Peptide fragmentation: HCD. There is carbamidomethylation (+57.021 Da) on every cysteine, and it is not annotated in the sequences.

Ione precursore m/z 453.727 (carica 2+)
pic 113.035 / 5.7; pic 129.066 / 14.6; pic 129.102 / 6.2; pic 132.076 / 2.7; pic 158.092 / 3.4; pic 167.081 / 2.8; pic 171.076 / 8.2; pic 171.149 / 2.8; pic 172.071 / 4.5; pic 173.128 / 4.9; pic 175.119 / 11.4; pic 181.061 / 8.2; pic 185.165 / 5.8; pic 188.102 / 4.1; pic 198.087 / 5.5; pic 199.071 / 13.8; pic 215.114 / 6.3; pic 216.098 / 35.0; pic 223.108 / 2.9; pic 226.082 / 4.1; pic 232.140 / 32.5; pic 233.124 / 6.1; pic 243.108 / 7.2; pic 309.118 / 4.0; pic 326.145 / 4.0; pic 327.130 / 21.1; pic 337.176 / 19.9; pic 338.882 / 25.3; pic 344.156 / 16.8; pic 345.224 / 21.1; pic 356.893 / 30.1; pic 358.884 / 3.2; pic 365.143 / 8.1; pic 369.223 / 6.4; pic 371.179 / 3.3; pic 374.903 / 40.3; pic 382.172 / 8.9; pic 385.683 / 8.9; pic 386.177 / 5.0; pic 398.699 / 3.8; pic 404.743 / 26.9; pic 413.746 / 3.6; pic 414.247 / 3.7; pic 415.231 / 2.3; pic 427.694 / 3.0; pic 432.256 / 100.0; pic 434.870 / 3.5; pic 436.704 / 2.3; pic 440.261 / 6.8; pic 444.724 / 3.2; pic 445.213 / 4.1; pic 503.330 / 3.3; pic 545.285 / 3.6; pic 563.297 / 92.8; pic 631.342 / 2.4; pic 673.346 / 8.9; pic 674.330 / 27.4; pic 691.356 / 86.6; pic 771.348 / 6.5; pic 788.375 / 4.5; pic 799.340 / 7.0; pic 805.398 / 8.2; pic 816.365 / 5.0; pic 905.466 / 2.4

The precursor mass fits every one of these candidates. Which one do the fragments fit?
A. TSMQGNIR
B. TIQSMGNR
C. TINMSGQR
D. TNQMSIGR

D, sequence TNQMSIGR. Count the b and y ions that match: 2 for A, 2 for B, 2 for C and 9 for D.

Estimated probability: 0.99
Explained peaks: 158.09 (y1-NH3) | 175.12 (y1) | 188.10 (a2) | 198.09 (b2-H2O) | 199.07 (b2-NH3) | 215.11 (y2-NH3) | 216.10 (b2) | 232.14 (y2) | 243.11 (int(NQ)) | 326.15 (b3-H2O) | 327.13 (b3-NH3) | 337.18 (y6-H2O++) | 344.16 (b3) | 345.22 (y3) | 414.25 (y4-H2O) | 415.23 (y4-NH3) | 432.26 (y4) | 444.72 (precursor-H2O++) | 445.21 (precursor-NH3++) | 545.29 (y5-H2O) | 563.30 (y5) | 673.35 (y6-H2O) | 674.33 (y6-NH3) | 691.36 (y6) | 788.38 (y7-NH3) | 805.40 (y7)